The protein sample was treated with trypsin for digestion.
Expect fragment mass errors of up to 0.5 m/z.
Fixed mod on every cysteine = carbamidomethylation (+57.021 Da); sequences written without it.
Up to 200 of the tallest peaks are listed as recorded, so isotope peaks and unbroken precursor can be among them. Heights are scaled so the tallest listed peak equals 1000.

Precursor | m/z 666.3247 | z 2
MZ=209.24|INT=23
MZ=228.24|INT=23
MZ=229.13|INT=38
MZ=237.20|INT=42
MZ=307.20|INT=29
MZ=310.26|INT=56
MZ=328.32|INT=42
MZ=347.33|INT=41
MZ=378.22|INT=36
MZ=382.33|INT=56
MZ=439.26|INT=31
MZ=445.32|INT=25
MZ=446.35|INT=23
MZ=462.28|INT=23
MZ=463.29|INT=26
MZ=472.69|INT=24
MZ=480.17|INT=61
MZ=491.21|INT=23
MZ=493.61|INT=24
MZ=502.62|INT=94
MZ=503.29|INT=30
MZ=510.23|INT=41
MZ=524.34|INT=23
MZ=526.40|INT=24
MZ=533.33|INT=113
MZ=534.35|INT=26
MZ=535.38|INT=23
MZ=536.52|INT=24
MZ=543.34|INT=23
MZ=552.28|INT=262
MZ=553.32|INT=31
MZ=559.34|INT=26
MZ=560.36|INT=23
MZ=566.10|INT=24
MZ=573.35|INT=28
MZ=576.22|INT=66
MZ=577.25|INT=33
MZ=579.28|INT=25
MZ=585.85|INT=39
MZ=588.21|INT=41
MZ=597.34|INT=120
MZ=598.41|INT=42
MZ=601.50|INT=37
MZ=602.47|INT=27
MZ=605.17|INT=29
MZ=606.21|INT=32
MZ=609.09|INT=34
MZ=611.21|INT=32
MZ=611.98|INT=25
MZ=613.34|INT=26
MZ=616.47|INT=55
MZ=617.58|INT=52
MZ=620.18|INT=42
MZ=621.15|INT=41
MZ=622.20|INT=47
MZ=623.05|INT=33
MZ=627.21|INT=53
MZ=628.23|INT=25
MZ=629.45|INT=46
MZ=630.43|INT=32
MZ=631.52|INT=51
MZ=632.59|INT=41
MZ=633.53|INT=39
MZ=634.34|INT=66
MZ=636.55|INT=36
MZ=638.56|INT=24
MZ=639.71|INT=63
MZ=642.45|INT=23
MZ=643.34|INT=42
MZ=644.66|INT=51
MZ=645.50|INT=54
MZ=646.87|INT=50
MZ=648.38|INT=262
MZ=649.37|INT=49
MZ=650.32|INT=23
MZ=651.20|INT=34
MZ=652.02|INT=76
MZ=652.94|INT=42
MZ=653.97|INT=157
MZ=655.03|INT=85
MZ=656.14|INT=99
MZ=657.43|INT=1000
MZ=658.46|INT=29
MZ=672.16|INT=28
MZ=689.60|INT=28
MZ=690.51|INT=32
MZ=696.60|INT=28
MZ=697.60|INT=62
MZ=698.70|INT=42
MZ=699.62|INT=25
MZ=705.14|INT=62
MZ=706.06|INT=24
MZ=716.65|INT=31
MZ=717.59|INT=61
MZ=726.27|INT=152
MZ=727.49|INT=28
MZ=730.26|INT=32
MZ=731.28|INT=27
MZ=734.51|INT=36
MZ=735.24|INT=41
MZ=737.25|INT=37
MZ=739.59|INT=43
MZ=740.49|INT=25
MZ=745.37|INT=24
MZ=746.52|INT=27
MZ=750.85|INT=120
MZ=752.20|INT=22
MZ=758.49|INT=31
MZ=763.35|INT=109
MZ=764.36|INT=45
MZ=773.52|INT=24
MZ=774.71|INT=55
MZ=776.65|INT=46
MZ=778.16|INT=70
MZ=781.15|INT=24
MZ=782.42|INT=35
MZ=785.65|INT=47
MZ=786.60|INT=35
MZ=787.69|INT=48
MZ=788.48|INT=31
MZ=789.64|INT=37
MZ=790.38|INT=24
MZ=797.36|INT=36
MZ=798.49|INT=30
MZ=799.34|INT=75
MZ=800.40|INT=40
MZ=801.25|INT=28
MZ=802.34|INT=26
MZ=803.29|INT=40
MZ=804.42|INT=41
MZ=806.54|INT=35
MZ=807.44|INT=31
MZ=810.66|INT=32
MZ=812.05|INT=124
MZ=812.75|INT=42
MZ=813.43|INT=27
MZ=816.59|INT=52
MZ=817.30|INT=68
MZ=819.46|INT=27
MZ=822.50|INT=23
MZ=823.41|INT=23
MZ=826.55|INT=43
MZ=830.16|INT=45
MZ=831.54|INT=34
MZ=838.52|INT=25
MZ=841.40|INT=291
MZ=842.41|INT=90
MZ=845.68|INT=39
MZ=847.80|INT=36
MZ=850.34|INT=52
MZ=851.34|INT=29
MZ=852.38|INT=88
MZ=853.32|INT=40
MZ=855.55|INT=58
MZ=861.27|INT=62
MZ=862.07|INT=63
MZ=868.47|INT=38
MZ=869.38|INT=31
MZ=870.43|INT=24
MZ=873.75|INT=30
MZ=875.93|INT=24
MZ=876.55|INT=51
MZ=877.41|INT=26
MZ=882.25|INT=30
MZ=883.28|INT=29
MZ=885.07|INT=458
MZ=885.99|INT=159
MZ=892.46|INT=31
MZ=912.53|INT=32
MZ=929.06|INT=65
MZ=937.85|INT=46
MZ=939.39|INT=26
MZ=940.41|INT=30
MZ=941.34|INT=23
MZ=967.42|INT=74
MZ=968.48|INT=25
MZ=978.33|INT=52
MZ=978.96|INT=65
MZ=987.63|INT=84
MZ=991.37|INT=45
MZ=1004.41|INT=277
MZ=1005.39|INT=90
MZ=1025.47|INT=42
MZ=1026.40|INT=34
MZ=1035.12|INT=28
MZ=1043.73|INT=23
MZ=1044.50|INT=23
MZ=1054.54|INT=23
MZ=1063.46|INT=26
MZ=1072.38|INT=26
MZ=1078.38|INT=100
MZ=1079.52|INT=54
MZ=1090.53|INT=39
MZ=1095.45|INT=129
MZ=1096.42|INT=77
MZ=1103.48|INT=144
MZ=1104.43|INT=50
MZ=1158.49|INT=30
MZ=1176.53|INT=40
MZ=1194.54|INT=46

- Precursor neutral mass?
  That works out to 1330.635 Da: (m/z − 1.00728) × 2.

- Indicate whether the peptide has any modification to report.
  No, nothing to report.

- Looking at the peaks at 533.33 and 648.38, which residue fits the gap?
  Gap 115.05: aspartate (D), residue mass 115.03.

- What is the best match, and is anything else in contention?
  HVQDFGDLLCK
Conf.: near certain

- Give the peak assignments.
  * 657.43 = precursor-H2O^2+
* 648.38 = y5
* 1095.45 = y9
* 533.33 = y4
* 1078.38 = y9-NH3
* 852.38 = y7
* 1096.42 = y9 M+1
* 799.34 = b7
* 480.17 = b4
* 1079.52 = y9-NH3 M+1
* 649.37 = y5 M+1
* 1025.47 = b9
* 237.20 = b2
* 853.32 = y7 M+1
* 800.40 = b7 M+1
* 1026.40 = b9 M+1
* 307.20 = y2
* 534.35 = y4 M+1

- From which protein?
  Phospholipid-transporting ATPase (CGI_10023758, K1QAT2), residues 798 to 808; number of other genes with the same peptide: 1.

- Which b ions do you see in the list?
  b2, b4, b7 and b9.